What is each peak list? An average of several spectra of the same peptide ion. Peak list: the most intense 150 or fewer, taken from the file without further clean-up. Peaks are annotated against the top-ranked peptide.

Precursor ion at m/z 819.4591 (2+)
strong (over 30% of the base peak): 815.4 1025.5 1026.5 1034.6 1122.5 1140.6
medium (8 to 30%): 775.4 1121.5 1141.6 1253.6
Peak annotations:
815.4: y8
1025.5: y10
1140.6: y11
1253.6: y12
1121.5: a12
1026.5: y10 13C
1141.6: y11 13C
Peptide: GVEVLDPLGLGVIDNK
Match confidence: 90%
Calculated mass: 1636.9036 Da | Order not shown by the fragments: G1-V4, P7-L8, G9-K16

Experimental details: Organism: Zea mays. Dissociation method: HCD. Fragment tolerance: 0.5 m/z.